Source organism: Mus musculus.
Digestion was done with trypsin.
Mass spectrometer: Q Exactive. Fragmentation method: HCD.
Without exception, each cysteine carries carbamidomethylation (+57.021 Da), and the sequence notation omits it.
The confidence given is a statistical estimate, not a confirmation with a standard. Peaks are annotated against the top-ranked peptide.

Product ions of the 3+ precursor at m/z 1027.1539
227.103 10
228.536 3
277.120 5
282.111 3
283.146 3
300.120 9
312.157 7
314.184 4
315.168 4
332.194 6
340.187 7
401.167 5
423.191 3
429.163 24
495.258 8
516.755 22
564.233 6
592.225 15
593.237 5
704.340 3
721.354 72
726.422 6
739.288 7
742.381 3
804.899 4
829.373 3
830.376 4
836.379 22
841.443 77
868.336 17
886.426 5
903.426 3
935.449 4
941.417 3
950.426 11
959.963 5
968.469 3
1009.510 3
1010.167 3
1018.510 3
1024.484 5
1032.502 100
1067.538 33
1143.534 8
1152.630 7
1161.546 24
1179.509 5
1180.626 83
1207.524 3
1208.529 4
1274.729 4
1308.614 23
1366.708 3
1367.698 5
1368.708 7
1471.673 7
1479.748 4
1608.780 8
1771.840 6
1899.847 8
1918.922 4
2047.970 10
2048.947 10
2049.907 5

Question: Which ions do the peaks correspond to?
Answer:
332.194 y3
495.258 y4
721.354 y6
836.379 y7
935.449 y8
1032.502 y9
516.755 y9(2+)
1161.546 y10
1308.614 y11
1471.673 y12
1899.847 y16
950.426 y16(2+)
726.422 b6
841.443 b7
1067.538 b9
1180.626 b10
1479.748 b13
1608.780 b14
804.899 b14(2+)
1771.840 b15
886.426 b15(2+)
1918.922 b16
959.963 b16(2+)
2047.970 b17
1024.484 b17(2+)
314.184 y3-18
315.168 y3-17
1143.534 y10-18
941.417 y16-18(2+)
1152.630 a10
227.103 PE internal
277.120 FE internal
282.111 PSD-18 internal
300.120 PSD internal
312.157 PVD internal
340.187 PEL internal
429.163 PSDE internal
592.225 PSDEY internal

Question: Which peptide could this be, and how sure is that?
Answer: VIERDLDPELPSDEYFEPVDPEYQGK (confidence 0.99)

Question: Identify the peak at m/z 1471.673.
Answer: Ion y12 is the peak at m/z 1471.673: the last 12 residues (YFEPVDPEYQGK), charge 1+.